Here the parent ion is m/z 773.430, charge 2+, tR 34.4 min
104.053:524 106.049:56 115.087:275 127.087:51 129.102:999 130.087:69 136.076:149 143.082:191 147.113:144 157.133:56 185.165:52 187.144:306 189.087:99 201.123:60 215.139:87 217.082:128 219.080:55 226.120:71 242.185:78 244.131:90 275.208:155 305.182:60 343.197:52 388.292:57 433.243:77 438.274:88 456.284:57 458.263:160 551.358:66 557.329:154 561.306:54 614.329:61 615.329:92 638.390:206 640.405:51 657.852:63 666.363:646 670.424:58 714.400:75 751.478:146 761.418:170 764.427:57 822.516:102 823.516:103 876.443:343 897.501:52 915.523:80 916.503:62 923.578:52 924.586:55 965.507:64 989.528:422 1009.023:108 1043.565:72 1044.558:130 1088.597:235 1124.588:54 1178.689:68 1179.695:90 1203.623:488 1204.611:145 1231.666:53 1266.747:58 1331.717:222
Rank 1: TIKDVIDSLQQSAK
Estimated confidence: 99%
Mods: none
Molecular formula: C66H116N18O24
Calculated monoisotopic mass: 1544.8410 Da
Backbone bonds with an ion: 9 of 13
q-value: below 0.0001
Species: Cellulophaga lytica
Order taken from the database: T1-I2, S8-Q10, S12-A13
Peak identities:
129.102 → y_1-H2O
666.363 → y_12 2+
1203.623 → y_11
989.528 → y_9
876.443 → y_8
187.144 → a_2
1088.597 → y_10
1331.717 → y_12
761.418 → y_7
458.263 → b_4
557.329 → b_5
147.113 → y_1
244.131 → int KD
215.139 → b_2
242.185 → int IK
433.243 → y_4
130.087 → y_1-NH3
657.852 → y_12-NH3 2+
305.182 → y_3
201.123 → y_2-NH3
456.284 → int IKDV
764.427 → prec-H2O 2+
343.197 → int KDV

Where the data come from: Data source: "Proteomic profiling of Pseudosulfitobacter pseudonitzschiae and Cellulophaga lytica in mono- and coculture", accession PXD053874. Species listed for the study: Cellulophaga lytica and Pseudosulfitobacter pseudonitzschiae. Peptides were generated by digestion with trypsin. How were the spectra acquired? On Orbitrap Exploris 480, using HCD.